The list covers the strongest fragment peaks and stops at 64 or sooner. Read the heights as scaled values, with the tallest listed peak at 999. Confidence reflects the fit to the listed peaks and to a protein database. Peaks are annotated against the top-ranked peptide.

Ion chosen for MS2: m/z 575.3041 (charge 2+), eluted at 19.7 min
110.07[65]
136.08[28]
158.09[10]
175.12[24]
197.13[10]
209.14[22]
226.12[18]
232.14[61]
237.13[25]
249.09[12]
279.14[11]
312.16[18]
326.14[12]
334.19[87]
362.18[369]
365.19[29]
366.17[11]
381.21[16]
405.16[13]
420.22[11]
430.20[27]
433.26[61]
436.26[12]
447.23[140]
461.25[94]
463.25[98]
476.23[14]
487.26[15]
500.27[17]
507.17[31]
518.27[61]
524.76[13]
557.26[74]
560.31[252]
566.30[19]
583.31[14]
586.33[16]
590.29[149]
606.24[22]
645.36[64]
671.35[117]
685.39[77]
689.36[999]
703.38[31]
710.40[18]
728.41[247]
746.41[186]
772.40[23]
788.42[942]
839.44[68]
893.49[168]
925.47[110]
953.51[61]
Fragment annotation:
mz,ion
175.12,y(1) +R
232.14,y(2) +G
447.23,y(4) +SQ
560.31,y(5) +I
689.36,y(6) +E
788.42,y(7) +V
463.25,y(8)²⁺ +H
362.18,b(3) +[Gln->pyro-Glu]-QIH
461.25,b(4) +V
590.29,b(5) +E
703.38,b(6) +I
158.09,y(1)-NH3
430.20,y(4)-NH3
671.35,y(6)-H2O
772.40,b(7)-H2O
197.13,a(2)
334.19,a(3)
433.26,a(4)
566.30,parent-H2O²⁺
209.14,HV-CO internal
237.13,HV internal
366.17,HVE internal
110.07,imm H
Ranking:
#1 [Gln->pyro-Glu]-QIHVEISQGR (99%)
Modifications: cyclisation to pyroglutamate on the N-terminus
Molecular formula: C49H80N16O16
Theoretical neutral mass: 1148.5938 Da
Protein: RRM domain-containing protein (PPAR00522_LOCUS21286, A0A7S0VK70)
Location: 215-224
Measured neutral mass: 1148.594 Da
Stretches of unproven order: Q1-I2, S7-Q8
Likely also present: C[Carbamidomethyl]PFTGNVSIR (2+), giving b(3) 405.16, y(6) 645.36, y(7) 746.41, y(8) 893.49

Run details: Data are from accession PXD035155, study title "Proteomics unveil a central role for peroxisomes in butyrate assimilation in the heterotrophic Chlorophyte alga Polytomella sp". The biological source of the sample is Polytomella sp. SAG 198.80. Sample conditions: strain: SAG 198.80; material: cells; medium: HAP medium with acetate (1 gC/L); time: exponential growth phase. Proteins were proteolysed with trypsin. The peptides were measured on Q Exactive HF.